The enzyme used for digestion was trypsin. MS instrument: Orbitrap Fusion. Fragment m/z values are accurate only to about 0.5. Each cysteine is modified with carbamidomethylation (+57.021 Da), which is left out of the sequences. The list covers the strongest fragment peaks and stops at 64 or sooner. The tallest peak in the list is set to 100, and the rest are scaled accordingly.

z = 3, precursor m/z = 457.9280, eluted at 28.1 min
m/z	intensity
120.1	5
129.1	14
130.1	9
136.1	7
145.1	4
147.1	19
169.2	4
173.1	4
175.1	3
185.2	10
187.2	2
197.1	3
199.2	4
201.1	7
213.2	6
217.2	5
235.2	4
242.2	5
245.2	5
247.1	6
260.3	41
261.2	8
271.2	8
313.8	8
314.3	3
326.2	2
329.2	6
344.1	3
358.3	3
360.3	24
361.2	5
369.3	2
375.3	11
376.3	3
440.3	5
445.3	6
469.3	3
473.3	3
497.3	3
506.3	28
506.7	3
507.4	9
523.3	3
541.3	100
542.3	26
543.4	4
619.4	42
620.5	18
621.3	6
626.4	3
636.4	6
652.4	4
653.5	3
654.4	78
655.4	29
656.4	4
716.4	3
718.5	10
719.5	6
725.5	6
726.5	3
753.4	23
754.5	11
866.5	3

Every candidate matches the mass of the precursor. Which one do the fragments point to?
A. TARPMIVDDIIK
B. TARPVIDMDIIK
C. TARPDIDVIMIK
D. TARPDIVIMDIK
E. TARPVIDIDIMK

D; TARPDIVIMDIK. The counts of b and y ions that match are 8 for A, 10 for B, 11 for C, 16 for D and 9 for E.

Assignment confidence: near certain
What each peak is: 129.1 y1-H2O, 145.1 a2, 147.1 y1, 173.1 b2, 242.2 y2-H2O, 260.3 y2, 329.2 b3, 358.3 y3-NH3, 375.3 y3, 376.3 y3 isotope, 506.3 y4, 523.3 b5-H2O, 541.3 b5, 542.3 b5 isotope, 619.4 y5, 620.5 y5 isotope, 654.4 b6, 655.4 b6 isotope, 718.5 y6, 719.5 y6 isotope, 753.4 b7, 754.5 b7 isotope, 866.5 b8